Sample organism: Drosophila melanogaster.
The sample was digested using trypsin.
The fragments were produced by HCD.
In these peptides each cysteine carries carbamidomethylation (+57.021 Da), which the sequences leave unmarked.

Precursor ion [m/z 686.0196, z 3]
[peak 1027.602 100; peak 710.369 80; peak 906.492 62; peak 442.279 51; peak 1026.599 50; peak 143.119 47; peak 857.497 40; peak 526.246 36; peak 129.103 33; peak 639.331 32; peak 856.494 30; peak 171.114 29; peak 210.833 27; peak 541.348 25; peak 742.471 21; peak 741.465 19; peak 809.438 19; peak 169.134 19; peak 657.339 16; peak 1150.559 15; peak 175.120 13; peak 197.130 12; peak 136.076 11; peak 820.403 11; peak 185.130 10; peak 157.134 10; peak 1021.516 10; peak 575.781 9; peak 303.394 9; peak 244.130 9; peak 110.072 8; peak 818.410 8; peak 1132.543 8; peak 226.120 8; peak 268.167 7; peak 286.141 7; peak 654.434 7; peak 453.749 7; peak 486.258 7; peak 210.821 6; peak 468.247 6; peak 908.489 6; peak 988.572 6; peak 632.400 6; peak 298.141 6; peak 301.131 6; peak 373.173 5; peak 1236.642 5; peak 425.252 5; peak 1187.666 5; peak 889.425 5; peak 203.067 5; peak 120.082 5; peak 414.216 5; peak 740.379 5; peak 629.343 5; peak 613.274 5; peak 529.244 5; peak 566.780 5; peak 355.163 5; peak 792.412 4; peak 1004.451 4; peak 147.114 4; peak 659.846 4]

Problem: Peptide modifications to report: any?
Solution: Negative.

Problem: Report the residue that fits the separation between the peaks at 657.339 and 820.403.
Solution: The spacing comes out at 163.064. That corresponds to tyrosine (Y), residue mass 163.063.

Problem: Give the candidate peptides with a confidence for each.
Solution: KDYLHYSKDPVAIGYMR
Confidence in the match: firm, 99%
Other possibilities: none

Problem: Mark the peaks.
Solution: 710.369: y6 | 906.492: y8 | 526.246: y4 | 639.331: y5 | 809.438: y7 | 657.339: b5 | 1150.559: b9 | 175.120: y1 | 136.076: imm(Y) | 820.403: b6 | 1021.516: y9 | 575.781: b9 2+ | 244.130: b2 | 110.072: imm(H) | 1132.543: b9-H2O | 226.120: b2-H2O | 268.167: int(PVA) | 453.749: y8 2+ | 1236.642: y11 | 889.425: b7-H2O | 414.216: int(YLH) | 629.343: a5 | 529.244: int(DYLH) | 566.780: b9-H2O 2+ | 792.412: y7-NH3

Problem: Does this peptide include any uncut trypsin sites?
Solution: The number of missed sites is 2: after K1 and K8.